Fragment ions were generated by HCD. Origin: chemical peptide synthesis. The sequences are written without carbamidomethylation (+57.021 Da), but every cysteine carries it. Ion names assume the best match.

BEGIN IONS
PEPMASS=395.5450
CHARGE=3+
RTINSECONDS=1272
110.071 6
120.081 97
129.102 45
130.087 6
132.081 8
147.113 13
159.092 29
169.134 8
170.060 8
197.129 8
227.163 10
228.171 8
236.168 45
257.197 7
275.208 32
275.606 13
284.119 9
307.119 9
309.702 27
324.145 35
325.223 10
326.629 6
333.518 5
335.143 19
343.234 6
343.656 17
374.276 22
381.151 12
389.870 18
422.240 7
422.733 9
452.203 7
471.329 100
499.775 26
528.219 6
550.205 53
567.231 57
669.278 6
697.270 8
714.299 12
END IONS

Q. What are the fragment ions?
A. 147.113 (y1 +K) | 275.208 (y2 +K) | 374.276 (y3 +V) | 471.329 (y4 +P) | 236.168 (y4 2+) | 309.702 (y5 2+ +F) | 499.775 (y8 2+ +HQD) | 333.518 (y8 3+) | 324.145 (b2 +WH) | 452.203 (b3 +Q) | 567.231 (b4 +D) | 284.119 (b4 2+) | 714.299 (b5 +F) | 129.102 (y1-H2O) | 130.087 (y1-NH3) | 257.197 (y2-H2O) | 422.240 (y7-H2O 2+) | 422.733 (y7-NH3 2+) | 550.205 (b4-NH3) | 275.606 (b4-NH3 2+) | 697.270 (b5-NH3) | 389.870 (prec-NH3 3+) | 169.134 (int(PV-CO)) | 197.129 (int(PV)) | 228.171 (int(VK)) | 325.223 (int(PVK)) | 381.151 (int(HQD)) | 528.219 (int(HQDF)) | 110.071 (immonium H) | 120.081 (immonium F) | 159.092 (immonium W)

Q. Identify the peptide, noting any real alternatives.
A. WHQDFPVKK, probability 99%